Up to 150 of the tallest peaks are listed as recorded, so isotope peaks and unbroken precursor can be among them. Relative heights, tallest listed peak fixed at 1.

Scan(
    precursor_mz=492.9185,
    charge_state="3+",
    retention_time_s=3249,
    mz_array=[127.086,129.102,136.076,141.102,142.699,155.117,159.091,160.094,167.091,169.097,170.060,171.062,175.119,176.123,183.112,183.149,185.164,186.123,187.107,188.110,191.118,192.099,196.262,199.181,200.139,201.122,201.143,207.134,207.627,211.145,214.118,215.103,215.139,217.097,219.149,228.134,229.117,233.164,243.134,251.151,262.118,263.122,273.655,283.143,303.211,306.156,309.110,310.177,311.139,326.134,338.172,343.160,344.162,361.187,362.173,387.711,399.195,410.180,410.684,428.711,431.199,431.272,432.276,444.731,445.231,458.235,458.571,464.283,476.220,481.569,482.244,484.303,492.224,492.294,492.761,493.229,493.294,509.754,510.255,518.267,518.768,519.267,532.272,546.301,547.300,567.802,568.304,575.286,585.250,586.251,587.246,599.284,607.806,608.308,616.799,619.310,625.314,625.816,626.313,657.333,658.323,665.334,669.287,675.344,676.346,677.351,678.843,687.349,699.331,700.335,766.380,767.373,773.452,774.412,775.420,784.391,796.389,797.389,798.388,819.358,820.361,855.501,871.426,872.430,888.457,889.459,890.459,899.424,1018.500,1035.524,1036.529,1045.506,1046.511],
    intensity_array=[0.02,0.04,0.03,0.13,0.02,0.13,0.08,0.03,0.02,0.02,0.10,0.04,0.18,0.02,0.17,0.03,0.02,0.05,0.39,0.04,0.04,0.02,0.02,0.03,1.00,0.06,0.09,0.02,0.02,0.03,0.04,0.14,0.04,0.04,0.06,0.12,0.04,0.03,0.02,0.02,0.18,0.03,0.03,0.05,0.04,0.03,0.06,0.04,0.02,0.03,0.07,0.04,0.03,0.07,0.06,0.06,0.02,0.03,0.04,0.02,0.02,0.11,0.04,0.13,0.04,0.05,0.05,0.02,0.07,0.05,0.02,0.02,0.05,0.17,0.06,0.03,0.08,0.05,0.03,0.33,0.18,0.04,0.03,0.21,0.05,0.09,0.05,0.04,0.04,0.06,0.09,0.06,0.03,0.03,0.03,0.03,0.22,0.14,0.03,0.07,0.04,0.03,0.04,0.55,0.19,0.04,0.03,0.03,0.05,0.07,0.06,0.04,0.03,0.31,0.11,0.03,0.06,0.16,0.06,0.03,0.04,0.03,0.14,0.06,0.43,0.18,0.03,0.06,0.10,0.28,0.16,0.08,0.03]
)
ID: NIDVFNVEDQKR
Confidence: secure
Monoisotopic mass: 1475.7369 Da | Matched intensity: 67% | Bonds covered: 10 of 11 | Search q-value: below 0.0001 | Protein: Golgi membrane protein 1 (GOLM1, Q8NBJ4) | Protein positions: 374-385 | Neutral mass: 1475.734 Da
Explained peaks:
175.119 → y1
176.123 → y1 M+1
186.123 → int. NV-CO
187.107 → int. DV-CO
188.110 → int. DV-CO M+1
200.139 → a2
201.122 → int. ID-CO
201.143 → a2 M+1
207.627 → y3-NH3^2
214.118 → int. NV
215.103 → int. DV
228.134 → b2
229.117 → int. ID
262.118 → int. FN
263.122 → int. FN M+1
273.655 → y4^2
303.211 → y2
326.134 → b3-NH3
338.172 → y5^2
343.160 → b3
361.187 → int. VFN
362.173 → int. DVF
387.711 → y6^2
431.272 → y3
432.276 → y3 M+1
444.731 → y7^2
445.231 → y7^2 M+1
509.754 → y8-NH3^2
510.255 → y8-NH3^2 M+1
518.267 → y8^2
518.768 → y8^2 M+1
519.267 → y8^2 M+2
546.301 → y4
547.300 → y4 M+1
567.802 → y9^2
568.304 → y9^2 M+1
616.799 → y10-NH3^2
625.314 → y10^2
625.816 → y10^2 M+1
626.313 → y10^2 M+2
657.333 → y5-H2O
658.323 → y5-NH3
675.344 → y5
676.346 → y5 M+1
677.351 → y5 M+2
774.412 → y6
775.420 → y6 M+1
871.426 → y7-NH3
872.430 → y7-NH3 M+1
888.457 → y7
889.459 → y7 M+1
890.459 → y7 M+2
1018.500 → y8-NH3
1035.524 → y8
1036.529 → y8 M+1

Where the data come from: The sample comes from Homo sapiens. Protease for the digest: trypsin. The peptides were measured on Orbitrap Fusion Lumos.